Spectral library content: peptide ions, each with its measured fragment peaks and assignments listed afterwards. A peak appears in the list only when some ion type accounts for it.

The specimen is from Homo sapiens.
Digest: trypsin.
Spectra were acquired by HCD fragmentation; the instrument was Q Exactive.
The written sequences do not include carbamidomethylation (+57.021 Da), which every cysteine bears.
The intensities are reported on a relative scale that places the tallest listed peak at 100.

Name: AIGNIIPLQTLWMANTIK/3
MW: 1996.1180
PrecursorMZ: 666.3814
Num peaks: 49
101.071 31 immonium Q
104.053 9 immonium M
129.102 13 y1-H2O
130.086 4 y1-NH3
147.113 12 y1
157.133 66 a2
159.092 45 immonium W
172.072 18 internal GN
183.149 18 internal IP-CO
185.128 33 b2
211.144 19 internal IP
242.149 5 b3
260.197 10 y2
285.156 34 internal IGN
287.134 4 internal ANT
300.170 4 internal LW
339.166 8 b4-NH3
339.202 37 internal PLQ
356.193 17 b4
361.244 8 y3
398.240 9 internal IGNI
423.712 10 y7-NH3++
440.250 16 internal PLQT
441.281 10 a5
452.250 21 b5-NH3
452.284 4 internal IPLQ
469.277 36 b5
475.286 12 y4
546.324 38 y5
553.335 4 internal PLQTL
554.366 4 a6
565.334 12 b6-NH3
582.359 21 b6
677.365 58 y6
679.414 5 b7
699.386 5 y12-H2O++
792.498 4 b8
846.422 4 y7-NH3
863.442 100 y7
976.526 20 y8
1003.595 7 b10-H2O
1004.585 4 b10-NH3
1021.604 7 b10
1077.575 30 y9
1187.624 4 y10-H2O
1188.614 8 y10-NH3
1205.635 8 y10
1397.750 14 y12-H2O
1415.770 15 y12
Probability correct: 99%

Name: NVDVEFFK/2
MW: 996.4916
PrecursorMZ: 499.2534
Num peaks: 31
102.055 4 immonium E
120.081 12 immonium F
129.102 15 y1-H2O
130.086 8 y1-NH3
147.113 17 y1
186.123 100 a2
187.108 15 internal VD-CO
197.092 3 b2-NH3
201.123 1 internal VE-CO
214.118 14 b2
215.103 15 internal VD
229.118 4 internal VE
249.123 3 internal EF-CO
267.149 3 internal FF-CO
276.170 4 y2-H2O
277.118 5 internal EF
294.181 28 y2
295.144 1 internal FF
312.118 1 b3-NH3
329.145 4 b3
344.145 28 internal DVE
376.187 4 internal VEF
441.249 22 y3
491.212 11 internal DVEF
552.280 7 y4-H2O
570.291 16 y4
669.359 18 y5
766.379 2 y6-H2O
767.365 2 y6-NH3
784.385 61 y6
883.453 3 y7
Probability correct: 99%

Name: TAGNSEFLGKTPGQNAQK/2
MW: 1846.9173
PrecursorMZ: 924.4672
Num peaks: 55
101.071 3 immonium Q
129.102 13 y1-H2O
145.097 9 a2
147.113 10 y1
173.092 12 b2
186.123 5 internal GK
230.113 2 b3
257.160 6 y2-H2O
258.145 13 y2-NH3
259.103 5 internal GNS
275.171 8 y2
344.156 7 b4
346.209 11 y3
364.150 3 internal SEF
413.178 3 b5-H2O
431.189 5 b5
460.251 11 y4
468.219 5 internal PGQNA
532.236 3 a6
542.222 10 b6-H2O
560.230 5 b6
596.278 6 internal PGQNAQ
644.851 2 y12++
645.334 7 y6
679.301 2 a7
689.288 11 b7-H2O
690.269 9 b7-NH3
707.298 5 b7
725.356 12 y7-NH3
742.383 100 y7
752.887 6 y14++
802.371 8 b8-H2O
803.353 9 b8-NH3
809.912 6 y15++
820.381 7 b8
825.418 5 y8-H2O
826.411 2 y8-NH3
829.911 5 y16-NH3++
838.423 15 y16++
843.432 49 y8
915.461 13 precursor-H2O++
971.527 13 y9
1005.496 8 b10
1010.535 2 y10-H2O
1011.522 7 y10-NH3
1028.546 68 y10
1088.534 5 b11-H2O
1106.545 27 b11
1141.631 30 y11
1271.673 2 y12-NH3
1288.699 25 y12
1417.742 7 y13
1504.772 8 y14
1573.757 2 b16
1574.771 3 b16 iso1
Probability correct: 99%

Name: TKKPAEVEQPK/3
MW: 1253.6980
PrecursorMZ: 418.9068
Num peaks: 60
101.071 7 immonium Q
101.108 4 immonium K
102.055 7 immonium E
129.102 100 y1-H2O
130.086 5 y1-NH3
141.102 1 internal PA-CO
147.113 12 y1
169.097 7 internal PA
201.123 2 internal EV-CO
211.108 2 internal EV-H2O
212.139 7 b2-H2O
213.123 2 b2-NH3
226.155 15 y2-H2O
229.118 5 internal EV
230.150 8 b2
240.098 4 internal EQ-H2O
244.166 67 y2
254.665 2 b5-H2O++
257.197 6 internal KK
258.108 5 internal EQ
297.192 4 internal KPA
298.140 11 internal PAE
300.671 5 y5++
319.187 4 b6-H2O++
328.192 5 b6++
354.213 10 y3-H2O
355.197 15 y3-NH3
357.176 5 internal VEQ
358.244 1 b3
372.224 8 y3
377.725 1 b7++
397.207 5 internal PAEV
412.902 13 precursor-H2O+++
425.286 6 internal KKPA
426.235 6 internal KPAE
433.241 2 b8-H2O++
442.251 1 b8++
449.237 12 y8++
454.228 2 internal VEQP
483.255 14 y4-H2O
501.266 37 y4
504.279 5 y9-H2O++
508.326 1 b5-H2O
513.285 18 y9++
526.248 2 internal PAEVE
526.334 2 b5
577.330 5 y10++
582.324 2 y5-H2O
600.334 36 y5
637.364 2 b6-H2O
655.376 11 b6
711.366 7 y6-H2O
729.377 16 y6
754.441 2 b7
782.401 7 y7-H2O
800.414 9 y7
879.452 6 y8-H2O
880.444 2 y8-NH3
883.485 2 b8
897.466 39 y8
Probability correct: 99%

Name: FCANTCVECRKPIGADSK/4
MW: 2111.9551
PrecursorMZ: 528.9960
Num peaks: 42
120.081 100 immonium F
129.102 18 y1-H2O
130.086 7 y1-NH3
133.043 13 immonium C(cam)
147.113 10 y1
186.087 6 internal AN
204.080 12 internal CA-CO
216.097 2 internal NT
216.134 6 y2-H2O
232.075 6 internal CA
234.145 40 y2
262.085 2 internal TC
280.111 5 a2
287.135 3 internal ANT
308.106 10 b2
344.187 2 y7++
346.117 4 internal CAN
349.172 2 y3
379.143 2 b3
445.233 2 internal CRK
454.229 4 internal PIGAD
477.230 11 y5
540.930 2 y14+++
566.299 6 y10++
574.277 3 internal ECRK
578.945 2 y15+++
590.315 3 y6
602.625 4 y16+++
621.814 3 y11-H2O++
630.821 11 y11++
655.969 2 y17+++
671.845 2 y12-NH3++
680.354 12 y12++
687.365 9 y7
760.369 13 y13++
801.888 2 y14-H2O++
802.389 2 y14-H2O++ iso1
810.893 15 y14++
858.903 2 y15-H2O++
859.406 4 y15-NH3++
867.916 9 y15++
903.434 3 y16++
Probability correct: 99%